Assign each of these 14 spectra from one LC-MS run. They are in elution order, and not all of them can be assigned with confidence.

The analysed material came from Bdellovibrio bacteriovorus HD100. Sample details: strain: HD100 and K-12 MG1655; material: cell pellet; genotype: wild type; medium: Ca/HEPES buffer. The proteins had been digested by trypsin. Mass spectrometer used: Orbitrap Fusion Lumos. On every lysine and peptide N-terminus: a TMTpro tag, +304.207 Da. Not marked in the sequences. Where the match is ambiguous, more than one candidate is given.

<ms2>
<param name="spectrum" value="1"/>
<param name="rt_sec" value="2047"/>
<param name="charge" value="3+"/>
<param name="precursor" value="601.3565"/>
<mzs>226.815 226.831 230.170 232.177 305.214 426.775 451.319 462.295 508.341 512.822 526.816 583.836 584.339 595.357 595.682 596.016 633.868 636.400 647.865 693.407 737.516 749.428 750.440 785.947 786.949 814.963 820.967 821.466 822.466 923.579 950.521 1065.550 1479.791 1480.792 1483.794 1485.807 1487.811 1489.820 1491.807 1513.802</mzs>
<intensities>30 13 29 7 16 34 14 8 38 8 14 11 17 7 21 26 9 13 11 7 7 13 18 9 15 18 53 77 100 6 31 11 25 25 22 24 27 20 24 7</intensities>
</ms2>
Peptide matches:
1. KDAENQGK	99%
Chemical formula: C59[13C]21H135N15[15N]6O24; Matched intensity: 33%; Species: Bdellovibrio bacteriovorus; Precursor neutral mass: 1801.048 Da
Peak annotations:
m/z 508.34: y_2
m/z 426.78: b_2^2+
m/z 950.52: y_6
m/z 596.02: precursor-17^3+ isotope
m/z 595.68: precursor-17^3+
m/z 750.44: y_4
m/z 305.21: cleaved tag
m/z 526.82: b_4^2+
m/z 451.32: y_1
m/z 636.40: y_3
m/z 1065.55: y_7
m/z 647.87: b_6^2+
m/z 583.84: b_5^2+
m/z 462.30: b_3^2+
m/z 737.52: b_1
m/z 595.36: precursor-18^3+
m/z 923.58: b_3

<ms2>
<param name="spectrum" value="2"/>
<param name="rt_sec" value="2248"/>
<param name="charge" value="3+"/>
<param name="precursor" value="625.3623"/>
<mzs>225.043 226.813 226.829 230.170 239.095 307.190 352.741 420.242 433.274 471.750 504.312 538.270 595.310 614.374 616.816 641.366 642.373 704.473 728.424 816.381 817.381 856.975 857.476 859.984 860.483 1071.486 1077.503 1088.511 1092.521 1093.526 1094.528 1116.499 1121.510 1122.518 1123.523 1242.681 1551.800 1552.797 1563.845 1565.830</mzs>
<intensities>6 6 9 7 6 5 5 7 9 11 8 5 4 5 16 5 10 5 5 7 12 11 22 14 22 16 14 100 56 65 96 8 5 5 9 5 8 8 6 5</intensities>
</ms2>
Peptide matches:
1. DVITHGQDKPR	90%
Chemical formula: C69[13C]14H138N20[15N]4O24; Matched intensity: 4%; Species: Bdellovibrio bacteriovorus; Precursor neutral mass: 1873.065 Da
Peak annotations:
m/z 420.24: b_1
m/z 704.47: y_3
m/z 614.37: b_3-18
m/z 352.74: y_3^2+
m/z 1242.68: y_8

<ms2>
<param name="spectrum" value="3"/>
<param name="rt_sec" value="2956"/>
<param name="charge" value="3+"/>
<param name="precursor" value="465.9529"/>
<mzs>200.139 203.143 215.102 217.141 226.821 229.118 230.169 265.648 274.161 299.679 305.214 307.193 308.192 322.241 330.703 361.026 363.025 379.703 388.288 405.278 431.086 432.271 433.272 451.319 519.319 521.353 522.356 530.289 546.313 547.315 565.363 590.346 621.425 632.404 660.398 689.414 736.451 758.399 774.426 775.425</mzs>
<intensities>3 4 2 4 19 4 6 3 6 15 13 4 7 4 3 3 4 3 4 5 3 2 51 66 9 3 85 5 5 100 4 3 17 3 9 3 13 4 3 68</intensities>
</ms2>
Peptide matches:
1. QNLDVAK	99%
Chemical formula: C49[13C]14H108N12[15N]4O18; Matched intensity: 79%; Species: Bdellovibrio bacteriovorus; Precursor neutral mass: 1394.837 Da
Peak annotations:
m/z 547.32: b_2
m/z 522.36: y_2
m/z 775.43: b_4
m/z 451.32: y_1
m/z 433.27: b_1
m/z 621.43: y_3
m/z 305.21: cleaved tag
m/z 736.45: y_4
m/z 519.32: a_2
m/z 660.40: b_3
m/z 405.28: a_1
m/z 530.29: b_2-17
m/z 229.12: int. LD
m/z 758.40: b_4-17
m/z 632.40: a_3
m/z 215.10: int. DV

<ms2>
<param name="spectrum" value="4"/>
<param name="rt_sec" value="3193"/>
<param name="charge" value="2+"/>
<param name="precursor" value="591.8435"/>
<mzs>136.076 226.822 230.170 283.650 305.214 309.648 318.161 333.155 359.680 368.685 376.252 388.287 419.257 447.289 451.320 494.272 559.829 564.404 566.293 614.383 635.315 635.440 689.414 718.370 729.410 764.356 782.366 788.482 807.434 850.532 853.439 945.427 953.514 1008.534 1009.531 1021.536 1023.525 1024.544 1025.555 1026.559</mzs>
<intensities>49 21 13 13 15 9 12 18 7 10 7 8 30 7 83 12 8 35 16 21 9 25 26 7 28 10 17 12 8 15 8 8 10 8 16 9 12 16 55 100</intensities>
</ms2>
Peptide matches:
1. AALEVYGR	95%
Chemical formula: C47[13C]7H88N12[15N]2O15; Matched intensity: 17%; Species: Bdellovibrio bacteriovorus; Precursor neutral mass: 1181.672 Da
Peak annotations:
m/z 136.08: imm(Y)
m/z 689.41: b_4
m/z 305.21: cleaved tag
m/z 494.27: y_4
m/z 788.48: b_5
m/z 807.43: y_7
m/z 447.29: b_2
m/z 376.25: b_1

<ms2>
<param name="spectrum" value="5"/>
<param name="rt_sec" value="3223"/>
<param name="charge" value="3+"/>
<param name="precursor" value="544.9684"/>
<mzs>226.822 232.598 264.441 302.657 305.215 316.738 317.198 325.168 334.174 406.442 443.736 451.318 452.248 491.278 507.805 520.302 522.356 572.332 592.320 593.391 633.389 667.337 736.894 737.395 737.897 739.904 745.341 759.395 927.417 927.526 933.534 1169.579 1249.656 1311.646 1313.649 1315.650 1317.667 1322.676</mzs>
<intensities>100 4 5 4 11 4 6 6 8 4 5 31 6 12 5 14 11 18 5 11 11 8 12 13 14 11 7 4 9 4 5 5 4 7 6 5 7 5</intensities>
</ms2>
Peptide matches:
1. M[Oxidation]TNMELAAK	99%
Chemical formula: C57[13C]14H123N13[15N]4O21S2; Matched intensity: 21%; Species: Bdellovibrio bacteriovorus; Precursor neutral mass: 1631.883 Da
Peak annotations:
m/z 451.32: y_1
m/z 593.39: y_3
m/z 522.36: y_2
m/z 305.22: cleaved tag
m/z 927.42: b_5
m/z 667.34: b_3
m/z 452.25: b_1

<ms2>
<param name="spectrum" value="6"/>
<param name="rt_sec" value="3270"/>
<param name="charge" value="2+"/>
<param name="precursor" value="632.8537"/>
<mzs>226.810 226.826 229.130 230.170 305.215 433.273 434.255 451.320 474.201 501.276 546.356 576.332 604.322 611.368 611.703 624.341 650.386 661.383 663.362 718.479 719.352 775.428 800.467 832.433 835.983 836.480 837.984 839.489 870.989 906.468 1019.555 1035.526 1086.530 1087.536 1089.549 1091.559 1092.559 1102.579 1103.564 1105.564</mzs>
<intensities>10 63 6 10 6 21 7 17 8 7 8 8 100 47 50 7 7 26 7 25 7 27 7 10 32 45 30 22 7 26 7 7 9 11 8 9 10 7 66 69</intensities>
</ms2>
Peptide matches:
1. QIDNMIAR	99%
Chemical formula: C47[13C]7H94N14[15N]2O16S; Matched intensity: 30%; Species: Bdellovibrio bacteriovorus; Precursor neutral mass: 1263.693 Da
Peak annotations:
m/z 604.32: y_5
m/z 775.43: b_4
m/z 906.47: b_5
m/z 661.38: b_3
m/z 433.27: b_1
m/z 832.43: y_7
m/z 546.36: b_2
m/z 474.20: int. IDNM
m/z 1019.56: b_6
m/z 719.35: y_6
m/z 624.34: precursor-17^2+
m/z 305.22: cleaved tag
m/z 229.13: y_2-17

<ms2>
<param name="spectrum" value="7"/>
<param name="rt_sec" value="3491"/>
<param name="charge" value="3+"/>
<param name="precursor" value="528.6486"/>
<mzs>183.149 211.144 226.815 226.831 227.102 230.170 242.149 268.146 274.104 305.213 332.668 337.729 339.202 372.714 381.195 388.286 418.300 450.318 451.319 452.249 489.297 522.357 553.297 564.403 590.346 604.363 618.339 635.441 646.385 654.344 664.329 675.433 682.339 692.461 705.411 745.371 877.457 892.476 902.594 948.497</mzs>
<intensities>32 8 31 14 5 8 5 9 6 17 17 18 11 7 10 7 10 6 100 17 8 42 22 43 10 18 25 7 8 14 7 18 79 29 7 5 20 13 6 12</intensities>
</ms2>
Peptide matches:
1. M[Oxidation]TEPIQIK	99%
Chemical formula: C58[13C]14H124N12[15N]4O20S; Matched intensity: 63%; Species: Bdellovibrio bacteriovorus; Precursor neutral mass: 1582.924 Da
Peak annotations:
m/z 451.32: y_1
m/z 682.34: b_3
m/z 564.40: y_2
m/z 183.15: int. PI-28
m/z 692.46: y_3
m/z 618.34: b_3-64
m/z 553.30: b_2
m/z 675.43: y_3-17
m/z 452.25: b_1
m/z 305.21: cleaved tag
m/z 654.34: a_3
m/z 892.48: b_5
m/z 339.20: int. PIQ
m/z 211.14: int. PI
m/z 489.30: b_2-64
m/z 664.33: b_3-18
m/z 902.59: y_5
m/z 227.10: int. EP
m/z 242.15: int. IQ
Apparently also in the isolation window: LGETGDAIAK, 3+, precursor 528.31. Ions: y_2 522.36, b_3 604.36, y_3 635.44, b_4 705.41, b_6 877.46, b_7 948.50

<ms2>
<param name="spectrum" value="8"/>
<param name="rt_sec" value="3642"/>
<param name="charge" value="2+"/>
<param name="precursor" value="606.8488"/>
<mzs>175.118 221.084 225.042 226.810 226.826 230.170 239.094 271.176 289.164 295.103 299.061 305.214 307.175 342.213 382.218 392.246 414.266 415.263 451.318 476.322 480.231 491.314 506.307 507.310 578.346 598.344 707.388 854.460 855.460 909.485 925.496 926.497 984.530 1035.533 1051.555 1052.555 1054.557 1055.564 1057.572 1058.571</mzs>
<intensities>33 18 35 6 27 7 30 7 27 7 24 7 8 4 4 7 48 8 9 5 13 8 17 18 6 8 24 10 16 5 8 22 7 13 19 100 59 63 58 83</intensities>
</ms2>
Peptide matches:
1. SVSEFALR	90%
Chemical formula: C48[13C]7H90N12[15N]2O16; Matched intensity: 15%; Species: Bdellovibrio bacteriovorus; Precursor neutral mass: 1211.683 Da
Peak annotations:
m/z 175.12: y_1
m/z 707.39: b_4
m/z 506.31: y_4
m/z 854.46: b_5
m/z 925.50: b_6
m/z 491.31: b_2
m/z 305.21: cleaved tag
m/z 392.25: b_1
m/z 271.18: y_2-17
m/z 578.35: b_3
m/z 342.21: y_3-17

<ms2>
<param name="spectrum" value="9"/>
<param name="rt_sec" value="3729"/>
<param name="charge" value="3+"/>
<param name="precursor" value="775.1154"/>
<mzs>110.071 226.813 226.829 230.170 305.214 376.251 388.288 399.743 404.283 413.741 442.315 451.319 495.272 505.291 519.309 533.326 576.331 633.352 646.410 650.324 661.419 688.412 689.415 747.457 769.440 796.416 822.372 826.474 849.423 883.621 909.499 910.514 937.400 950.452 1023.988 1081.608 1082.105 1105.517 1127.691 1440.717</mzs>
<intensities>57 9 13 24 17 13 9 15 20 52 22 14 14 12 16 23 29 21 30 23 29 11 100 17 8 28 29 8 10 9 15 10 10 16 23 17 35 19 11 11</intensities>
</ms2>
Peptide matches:
1. AEGAYLTSVEDKK	98%
Chemical formula: C85[13C]21H174N18[15N]6O32; Matched intensity: 21%; Species: Bdellovibrio bacteriovorus; Precursor neutral mass: 2322.324 Da
Peak annotations:
m/z 796.42: b_5
m/z 442.32: y_2^2+
m/z 633.35: b_4
m/z 305.21: cleaved tag
m/z 909.50: b_6
m/z 451.32: y_1
m/z 376.25: b_1
m/z 505.29: b_2
m/z 1440.72: b_11
m/z 1127.69: y_4
m/z 883.62: y_2
m/z 769.44: precursor-17^3+

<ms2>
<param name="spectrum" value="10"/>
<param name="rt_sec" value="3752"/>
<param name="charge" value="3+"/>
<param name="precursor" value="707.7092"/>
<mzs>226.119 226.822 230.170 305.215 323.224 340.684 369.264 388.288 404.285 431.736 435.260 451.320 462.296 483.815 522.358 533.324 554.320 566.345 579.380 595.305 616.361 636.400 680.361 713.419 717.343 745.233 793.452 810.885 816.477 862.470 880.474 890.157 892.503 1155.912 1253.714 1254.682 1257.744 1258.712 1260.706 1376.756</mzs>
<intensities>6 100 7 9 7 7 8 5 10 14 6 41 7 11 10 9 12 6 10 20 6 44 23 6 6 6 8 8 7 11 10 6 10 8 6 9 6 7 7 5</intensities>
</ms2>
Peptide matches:
1. VEM[Oxidation]ISFSEGNAGGAK	65%
2. VEM[Oxidation]LSFSEGNAGGAK	35%
These differ only by I and L, which have the same mass.
Precursor neutral mass: 2120.106 Da
Peak annotations under the best match:
m/z 636.40: y_4
m/z 451.32: y_1
m/z 680.36: b_3
m/z 862.47: b_5-18
m/z 522.36: y_2
m/z 880.47: b_5
m/z 404.29: b_1
m/z 579.38: y_3
m/z 305.22: cleaved tag
m/z 533.32: b_2
m/z 793.45: b_4
m/z 816.48: b_5-64
m/z 616.36: b_3-64

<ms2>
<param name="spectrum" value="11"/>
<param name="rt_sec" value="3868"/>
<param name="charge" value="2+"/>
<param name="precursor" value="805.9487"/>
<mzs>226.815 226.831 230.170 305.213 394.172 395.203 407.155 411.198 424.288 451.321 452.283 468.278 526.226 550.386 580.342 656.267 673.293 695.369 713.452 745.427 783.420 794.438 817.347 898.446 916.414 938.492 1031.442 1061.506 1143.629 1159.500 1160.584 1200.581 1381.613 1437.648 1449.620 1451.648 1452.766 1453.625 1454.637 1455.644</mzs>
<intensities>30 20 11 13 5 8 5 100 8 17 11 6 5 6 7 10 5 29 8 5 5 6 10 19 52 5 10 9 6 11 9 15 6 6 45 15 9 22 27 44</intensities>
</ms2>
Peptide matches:
1. YSVEDYVK	90%
Chemical formula: C62[13C]14H117N11[15N]4O22; Matched intensity: 15%; Species: Bdellovibrio bacteriovorus; Precursor neutral mass: 1609.883 Da
Peak annotations:
m/z 898.45: b_5
m/z 451.32: y_1
m/z 305.21: cleaved tag
m/z 1061.51: b_6
m/z 1160.58: b_7
m/z 713.45: y_3
m/z 468.28: b_1
m/z 550.39: y_2
m/z 1143.63: y_7
m/z 783.42: b_4

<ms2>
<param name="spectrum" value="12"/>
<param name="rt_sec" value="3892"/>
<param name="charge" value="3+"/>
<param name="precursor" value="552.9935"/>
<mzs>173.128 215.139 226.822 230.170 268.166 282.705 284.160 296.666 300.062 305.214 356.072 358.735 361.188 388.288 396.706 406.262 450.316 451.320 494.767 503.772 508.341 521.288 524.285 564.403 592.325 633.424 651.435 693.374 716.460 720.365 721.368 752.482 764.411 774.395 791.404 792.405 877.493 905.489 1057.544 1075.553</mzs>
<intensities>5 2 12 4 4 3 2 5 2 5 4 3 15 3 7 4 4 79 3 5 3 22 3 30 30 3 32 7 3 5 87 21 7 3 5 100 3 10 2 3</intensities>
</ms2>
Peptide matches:
1. TDAEALTSLK	99%
Chemical formula: C60[13C]14H127N13[15N]4O24; Matched intensity: 82%; Species: Bdellovibrio bacteriovorus; Precursor neutral mass: 1655.959 Da
Peak annotations:
m/z 792.41: b_5
m/z 721.37: b_4
m/z 451.32: y_1
m/z 651.44: y_3
m/z 564.40: y_2
m/z 592.33: b_3
m/z 521.29: b_2
m/z 752.48: y_4
m/z 905.49: b_6
m/z 693.37: a_4
m/z 764.41: a_5
m/z 305.21: cleaved tag
m/z 406.26: b_1
m/z 1075.55: b_8-18
m/z 282.71: y_2^2+
m/z 633.42: y_3-18
m/z 774.40: b_5-18
m/z 877.49: a_6
m/z 215.14: int. LT

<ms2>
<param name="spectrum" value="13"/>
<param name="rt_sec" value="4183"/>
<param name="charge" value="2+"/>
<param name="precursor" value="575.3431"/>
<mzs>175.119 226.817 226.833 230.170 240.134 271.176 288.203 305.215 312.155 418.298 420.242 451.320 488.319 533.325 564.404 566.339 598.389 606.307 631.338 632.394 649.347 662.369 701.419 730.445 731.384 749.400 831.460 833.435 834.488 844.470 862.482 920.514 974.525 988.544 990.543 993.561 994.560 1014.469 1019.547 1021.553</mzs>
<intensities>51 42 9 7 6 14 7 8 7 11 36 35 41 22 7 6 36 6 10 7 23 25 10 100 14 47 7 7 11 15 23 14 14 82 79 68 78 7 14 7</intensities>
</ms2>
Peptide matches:
1. DIESILR	98%
Chemical formula: C44[13C]7H89N11[15N]2O16; Matched intensity: 41%; Species: Bdellovibrio bacteriovorus; Precursor neutral mass: 1148.672 Da
Peak annotations:
m/z 730.45: y_6
m/z 175.12: y_1
m/z 749.40: b_4
m/z 488.32: y_4
m/z 420.24: b_1
m/z 662.37: b_3
m/z 862.48: b_5
m/z 533.33: b_2
m/z 844.47: b_5-18
m/z 271.18: y_2-17
m/z 731.38: b_4-18
m/z 834.49: a_5
m/z 305.22: cleaved tag
m/z 288.20: y_2
m/z 566.34: precursor-18^2+

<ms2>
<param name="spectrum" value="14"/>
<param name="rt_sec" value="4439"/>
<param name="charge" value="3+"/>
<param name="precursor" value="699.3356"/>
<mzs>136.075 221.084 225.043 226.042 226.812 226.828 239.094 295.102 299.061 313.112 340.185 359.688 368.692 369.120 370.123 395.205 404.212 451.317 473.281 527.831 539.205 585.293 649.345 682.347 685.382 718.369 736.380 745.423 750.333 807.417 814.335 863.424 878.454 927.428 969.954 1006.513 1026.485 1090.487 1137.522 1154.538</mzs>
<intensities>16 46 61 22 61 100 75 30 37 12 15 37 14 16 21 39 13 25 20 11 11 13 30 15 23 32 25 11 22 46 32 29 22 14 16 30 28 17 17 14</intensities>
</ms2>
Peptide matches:
1. TQDSAAQYLEEM[Oxidation]FSR	99%
Chemical formula: C83[13C]7H139N21[15N]2O32S; Matched intensity: 29%; Species: Bdellovibrio bacteriovorus; Precursor neutral mass: 2094.985 Da
Peak annotations:
m/z 807.42: b_5
m/z 718.37: b_4-18
m/z 814.34: y_6
m/z 1006.51: b_7
m/z 649.35: b_3
m/z 863.42: y_7-64
m/z 1026.49: y_8-64
m/z 736.38: b_4
m/z 878.45: b_6
m/z 1090.49: y_8
m/z 136.08: imm(Y)
m/z 927.43: y_7